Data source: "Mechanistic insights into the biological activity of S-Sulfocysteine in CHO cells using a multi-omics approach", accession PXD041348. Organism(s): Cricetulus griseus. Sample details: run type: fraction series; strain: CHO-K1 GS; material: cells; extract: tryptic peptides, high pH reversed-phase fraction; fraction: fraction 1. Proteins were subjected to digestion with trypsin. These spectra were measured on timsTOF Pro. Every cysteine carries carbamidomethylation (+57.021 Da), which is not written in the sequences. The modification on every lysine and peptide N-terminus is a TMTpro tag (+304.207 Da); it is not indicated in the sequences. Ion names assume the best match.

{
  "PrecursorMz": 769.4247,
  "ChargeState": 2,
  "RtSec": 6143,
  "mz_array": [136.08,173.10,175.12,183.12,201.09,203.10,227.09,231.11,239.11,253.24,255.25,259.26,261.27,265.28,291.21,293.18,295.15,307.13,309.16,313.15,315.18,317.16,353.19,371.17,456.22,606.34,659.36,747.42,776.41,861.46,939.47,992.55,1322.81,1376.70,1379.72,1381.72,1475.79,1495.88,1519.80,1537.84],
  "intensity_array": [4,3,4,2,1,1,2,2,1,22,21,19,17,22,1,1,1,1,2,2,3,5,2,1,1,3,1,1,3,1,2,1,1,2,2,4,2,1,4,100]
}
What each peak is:
ion	m/z
y1	175.12
b3	606.34
y5	659.36
b6-H2O	861.46
b7	992.55
precursor	1537.84
Peptide: TAEVSSILEER
Chance of being right: 65%
Neutral mass: 1536.835 Da